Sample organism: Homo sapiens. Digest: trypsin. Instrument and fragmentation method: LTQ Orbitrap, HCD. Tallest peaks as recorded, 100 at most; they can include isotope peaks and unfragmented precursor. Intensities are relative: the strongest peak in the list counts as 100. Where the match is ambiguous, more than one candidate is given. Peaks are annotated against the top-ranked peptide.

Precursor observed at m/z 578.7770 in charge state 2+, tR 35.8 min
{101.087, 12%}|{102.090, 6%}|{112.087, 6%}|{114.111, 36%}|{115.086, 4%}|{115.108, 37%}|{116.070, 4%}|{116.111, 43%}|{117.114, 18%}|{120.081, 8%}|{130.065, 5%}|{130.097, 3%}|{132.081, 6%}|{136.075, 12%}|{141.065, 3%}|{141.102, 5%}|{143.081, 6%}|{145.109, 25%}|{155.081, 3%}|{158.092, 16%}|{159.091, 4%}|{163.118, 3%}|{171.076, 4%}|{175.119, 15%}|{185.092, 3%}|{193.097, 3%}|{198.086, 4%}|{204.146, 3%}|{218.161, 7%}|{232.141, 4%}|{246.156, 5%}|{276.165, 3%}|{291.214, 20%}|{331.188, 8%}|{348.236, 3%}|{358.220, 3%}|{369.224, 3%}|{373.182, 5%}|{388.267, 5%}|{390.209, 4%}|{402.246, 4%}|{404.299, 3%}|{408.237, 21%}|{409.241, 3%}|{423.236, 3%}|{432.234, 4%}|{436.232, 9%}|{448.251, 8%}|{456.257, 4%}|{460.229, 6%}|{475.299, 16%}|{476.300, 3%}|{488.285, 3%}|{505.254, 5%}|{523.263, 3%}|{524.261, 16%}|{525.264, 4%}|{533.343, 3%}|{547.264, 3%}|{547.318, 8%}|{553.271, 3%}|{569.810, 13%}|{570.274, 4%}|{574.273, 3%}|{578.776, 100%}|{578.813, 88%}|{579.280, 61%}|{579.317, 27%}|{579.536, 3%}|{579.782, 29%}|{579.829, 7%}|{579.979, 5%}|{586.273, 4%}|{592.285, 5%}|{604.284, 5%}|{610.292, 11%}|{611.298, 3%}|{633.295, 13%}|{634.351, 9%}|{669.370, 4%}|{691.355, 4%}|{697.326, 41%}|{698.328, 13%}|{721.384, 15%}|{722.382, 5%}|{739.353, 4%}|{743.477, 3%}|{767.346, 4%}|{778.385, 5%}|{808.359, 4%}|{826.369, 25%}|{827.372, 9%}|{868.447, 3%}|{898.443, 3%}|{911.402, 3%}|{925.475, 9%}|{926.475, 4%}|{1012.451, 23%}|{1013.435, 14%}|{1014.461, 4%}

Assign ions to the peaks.
175.119 (y1 +R), 276.165 (y2 +T), 390.209 (y3 +N), 553.271 (y4 +Y), 610.292 (y5 +G), 697.326 (y6 +S), 826.369 (y7 +E), 331.188 (b1 +(itraq4)-W), 460.229 (b2 +E), 547.264 (b3 +S), 604.284 (b4 +G), 767.346 (b5 +Y), 158.092 (y1-NH3), 373.182 (y3-NH3), 592.285 (y5-H2O), 808.359 (y7-H2O), 586.273 (b4-H2O), 432.234 (a2), 739.353 (a5), 578.776 (precursor 2+), 112.087 (imm R-NH3), 136.075 (imm Y), 159.091 (imm W), 145.109 (whole tag), 114.111 (reporter), 115.108 (reporter), 116.111 (reporter), 117.114 (reporter), 579.280 (precursor 2+ 13C), 579.782 (precursor 2+ 13C2), 611.298 (y5 13C), 698.328 (y6 13C), 827.372 (y7 13C)

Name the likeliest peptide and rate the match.
(itraq4)-WESGYNTR (prob. 99%)